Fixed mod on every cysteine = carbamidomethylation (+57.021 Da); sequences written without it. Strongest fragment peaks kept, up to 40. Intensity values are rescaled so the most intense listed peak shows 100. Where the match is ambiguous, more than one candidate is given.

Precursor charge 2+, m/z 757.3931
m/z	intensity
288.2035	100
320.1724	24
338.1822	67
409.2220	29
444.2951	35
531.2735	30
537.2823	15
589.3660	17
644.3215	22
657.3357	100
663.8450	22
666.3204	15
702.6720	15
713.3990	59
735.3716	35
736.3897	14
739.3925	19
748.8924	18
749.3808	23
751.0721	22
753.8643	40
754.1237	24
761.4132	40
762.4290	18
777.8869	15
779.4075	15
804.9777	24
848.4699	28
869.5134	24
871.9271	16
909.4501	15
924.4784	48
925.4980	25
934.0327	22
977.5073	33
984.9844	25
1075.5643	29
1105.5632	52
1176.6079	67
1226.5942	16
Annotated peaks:
288.2035  y2
320.1724  b3-H2O
338.1822  b3
409.2220  b4
537.2823  b5
657.3357  y11^2
666.3204  b6
735.3716  y6
748.8924  parent-NH3^2
779.4075  b7
848.4699  y7
977.5073  y8
1105.5632  y9
1176.6079  y10
1226.5942  b11
Assignment: SLHAQEIAFNDIR
Estimated probability: 99%
Formula: C66H104N20O21; Cleavages seen: 7 of 12; Neutral mass: 1512.772 Da; Order not shown by the fragments: S1-L2, A8-D11, I12-R13

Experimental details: Sample origin: Myxococcus xanthus DK 1622. Conditions of this sample: strain: DK1622 background; material: cells. Enzyme: trypsin. These are HCD spectra acquired on Orbitrap Exploris 480.